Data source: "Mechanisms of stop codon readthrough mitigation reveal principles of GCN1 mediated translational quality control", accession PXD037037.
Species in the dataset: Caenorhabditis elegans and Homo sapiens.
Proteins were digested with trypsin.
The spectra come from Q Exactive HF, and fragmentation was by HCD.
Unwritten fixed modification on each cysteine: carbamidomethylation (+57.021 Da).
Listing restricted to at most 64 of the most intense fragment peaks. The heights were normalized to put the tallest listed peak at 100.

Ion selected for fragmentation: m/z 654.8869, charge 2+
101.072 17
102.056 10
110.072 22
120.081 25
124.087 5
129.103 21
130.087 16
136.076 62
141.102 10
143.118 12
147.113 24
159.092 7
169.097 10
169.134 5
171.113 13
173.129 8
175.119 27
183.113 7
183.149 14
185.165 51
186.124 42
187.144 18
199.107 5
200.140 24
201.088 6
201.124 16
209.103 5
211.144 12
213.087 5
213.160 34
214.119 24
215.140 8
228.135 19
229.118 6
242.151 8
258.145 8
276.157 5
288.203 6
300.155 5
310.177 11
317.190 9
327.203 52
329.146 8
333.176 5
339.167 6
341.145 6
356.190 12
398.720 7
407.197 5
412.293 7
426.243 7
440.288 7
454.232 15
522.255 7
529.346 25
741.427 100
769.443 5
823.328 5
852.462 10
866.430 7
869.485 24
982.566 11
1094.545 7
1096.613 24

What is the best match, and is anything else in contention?
LVNLQPDQIIR
Confidence: 99%

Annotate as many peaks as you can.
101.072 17 imm. Q
102.056 10 unassigned
110.072 22 unassigned
120.081 25 unassigned
124.087 5 unassigned
129.103 21 unassigned
130.087 16 unassigned
136.076 62 unassigned
141.102 10 unassigned
143.118 12 unassigned
147.113 24 unassigned
159.092 7 unassigned
169.097 10 unassigned
169.134 5 unassigned
171.113 13 unassigned
173.129 8 unassigned
175.119 27 y1
183.113 7 unassigned
183.149 14 unassigned
185.165 51 a2
186.124 42 unassigned
187.144 18 unassigned
199.107 5 unassigned
200.140 24 unassigned
201.088 6 unassigned
201.124 16 unassigned
209.103 5 unassigned
211.144 12 unassigned
213.087 5 unassigned
213.160 34 b2
214.119 24 unassigned
215.140 8 unassigned
228.135 19 unassigned
229.118 6 unassigned
242.151 8 unassigned
258.145 8 unassigned
276.157 5 unassigned
288.203 6 y2
300.155 5 unassigned
310.177 11 b3-NH3
317.190 9 unassigned
327.203 52 b3
329.146 8 unassigned
333.176 5 unassigned
339.167 6 unassigned
341.145 6 internal QPD
356.190 12 unassigned
398.720 7 unassigned
407.197 5 unassigned
412.293 7 a4
426.243 7 y7-H2O++
440.288 7 b4
454.232 15 internal LQPD
522.255 7 unassigned
529.346 25 y4
741.427 100 y6
769.443 5 unassigned
823.328 5 unassigned
852.462 10 y7-NH3
866.430 7 unassigned
869.485 24 y7
982.566 11 y8
1094.545 7 unassigned
1096.613 24 y9